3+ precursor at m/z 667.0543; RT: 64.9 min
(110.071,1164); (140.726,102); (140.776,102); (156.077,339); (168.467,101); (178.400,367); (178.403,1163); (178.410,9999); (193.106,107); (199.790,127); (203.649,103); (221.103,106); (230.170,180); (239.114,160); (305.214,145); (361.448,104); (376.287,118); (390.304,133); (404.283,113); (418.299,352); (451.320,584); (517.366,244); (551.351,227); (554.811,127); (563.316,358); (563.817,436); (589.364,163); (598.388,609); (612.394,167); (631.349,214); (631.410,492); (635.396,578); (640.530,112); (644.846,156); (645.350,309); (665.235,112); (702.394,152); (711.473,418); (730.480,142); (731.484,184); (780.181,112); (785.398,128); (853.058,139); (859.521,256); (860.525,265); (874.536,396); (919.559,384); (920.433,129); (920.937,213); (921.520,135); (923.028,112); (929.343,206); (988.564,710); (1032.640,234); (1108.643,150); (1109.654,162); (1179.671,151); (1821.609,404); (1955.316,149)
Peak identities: 451.320 = y1 +K[+304.2071], 598.388 = y2 +F, 711.473 = y3 +I, 874.536 = y4 +Y, 418.299 = b1 +[+304.2071]-I, 517.366 = b2 +V, 631.410 = b3 +N, 730.480 = b4 +V, 859.521 = b5 +E, 988.564 = b6 +E, 563.316 = b7^2+ +H, 644.846 = b8^2+ +Y, 390.304 = a1, 110.071 = imm. H, 305.214 = tag ion, 563.817 = b7^2+ isotope, 860.525 = b5 isotope
ID: [+304.2071]-IVNVEEHYIFK[+304.2071] (confidence 99%)
Theoretical neutral mass: 1998.1435 Da
Intensity explained: 27%
Bond coverage: 10 of 10
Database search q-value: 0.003
Taxon: Homo sapiens

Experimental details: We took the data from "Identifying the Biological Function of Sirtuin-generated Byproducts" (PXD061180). The origin of the sample is Homo sapiens. Recorded for this sample: strain: HCT116; material: cell lysate; extract: soluble fraction after 48-58 °C heat gradient; multiplexed treatments: water control, O-acetyl-ADP-ribose, ADP-ribose, nicotinamide, NAD, AMP (1 mM each). Proteolysis: trypsin. Fragmentation: HCD; instrument: Orbitrap Fusion Lumos.